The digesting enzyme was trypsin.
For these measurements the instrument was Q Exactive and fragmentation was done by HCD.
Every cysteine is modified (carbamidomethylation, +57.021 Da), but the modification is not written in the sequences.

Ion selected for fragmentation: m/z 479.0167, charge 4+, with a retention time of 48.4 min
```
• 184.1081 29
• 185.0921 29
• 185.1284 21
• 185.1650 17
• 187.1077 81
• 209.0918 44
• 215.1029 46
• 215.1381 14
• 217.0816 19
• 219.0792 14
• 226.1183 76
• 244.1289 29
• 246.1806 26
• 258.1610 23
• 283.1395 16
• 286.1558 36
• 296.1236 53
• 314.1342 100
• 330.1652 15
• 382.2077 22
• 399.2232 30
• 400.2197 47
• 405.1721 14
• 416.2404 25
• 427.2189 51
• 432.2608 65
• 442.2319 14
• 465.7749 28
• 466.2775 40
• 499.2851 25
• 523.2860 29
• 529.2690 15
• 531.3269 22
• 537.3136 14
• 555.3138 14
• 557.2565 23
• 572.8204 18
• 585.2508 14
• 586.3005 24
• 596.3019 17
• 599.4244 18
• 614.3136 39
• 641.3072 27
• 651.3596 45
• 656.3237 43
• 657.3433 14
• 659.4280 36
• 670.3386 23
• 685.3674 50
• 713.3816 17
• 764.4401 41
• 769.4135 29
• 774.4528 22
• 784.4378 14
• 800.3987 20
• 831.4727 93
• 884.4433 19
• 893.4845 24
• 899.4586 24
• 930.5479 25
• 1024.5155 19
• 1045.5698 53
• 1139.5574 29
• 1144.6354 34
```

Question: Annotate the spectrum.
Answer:
187.1077	a2
215.1029	b2
246.1806	y2
296.1236	internal-PSE-H2O
314.1342	internal-PSE
330.1652	internal-SEI
400.2197	internal-VGDK
416.2404	y7++
427.2189	internal-PSEI
432.2608	y3
442.2319	internal-KPSE
465.7749	y8++
523.2860	y9++
531.3269	y4
572.8204	y10++
656.3237	b6
659.4280	y5
685.3674	y12-NH3++
769.4135	b7
774.4528	y6
831.4727	y7
930.5479	y8
1045.5698	y9
1144.6354	y10

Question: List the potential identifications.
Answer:
1) VDKPSEIVDVGDKVWVK - firm

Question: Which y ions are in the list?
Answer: y2, y3, y4, y5, y6, y7, y8, y9 and y10.

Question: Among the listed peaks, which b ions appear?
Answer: b2, b6 and b7.

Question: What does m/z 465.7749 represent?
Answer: That's y8++ at m/z 465.7749, in other words the last 8 residues (VGDKVWVK), charge 2+.